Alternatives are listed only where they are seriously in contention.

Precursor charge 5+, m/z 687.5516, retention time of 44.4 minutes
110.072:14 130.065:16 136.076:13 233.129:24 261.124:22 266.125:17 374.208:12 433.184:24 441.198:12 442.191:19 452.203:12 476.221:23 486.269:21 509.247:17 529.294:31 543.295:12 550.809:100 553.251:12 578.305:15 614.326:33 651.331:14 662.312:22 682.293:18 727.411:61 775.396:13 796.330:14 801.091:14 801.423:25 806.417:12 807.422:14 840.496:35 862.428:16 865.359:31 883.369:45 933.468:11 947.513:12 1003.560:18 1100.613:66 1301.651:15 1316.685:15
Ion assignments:
486.269 y4
614.326 y5 +Q
727.411 y6 +I
840.496 y7 +I
1003.560 y8 +Y
1100.613 y9 +P
550.809 y9(2+)
1316.685 y11 +SE
266.125 b3 +GAH
452.203 b4 +W
553.251 b5 +T
682.293 b6 +E
883.369 b8 +NS
442.191 b8(2+)
865.359 b8-18
433.184 b8-18(2+)
233.129 internal PY-28
261.124 internal PY
374.208 internal PYI
110.072 Imm-H
136.076 Imm-Y
Proposed sequence: GAHWTENSLGNSLHPTVTTISEPYIIQTHTK via the M+1 peak (confidence 90%)
Modified residues: none; Formula: C152H234N42O49; Intensity explained: 67%; Bond coverage: 12 of 30; Species: Homo sapiens; Observed mass: 3432.722 Da (M+1 peak); Stretches of unproven order: G1-H3, N7-S8, L9-I20, S21-E22, T28-K31

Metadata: Material from Homo sapiens was analysed. Fragmentation | HCD.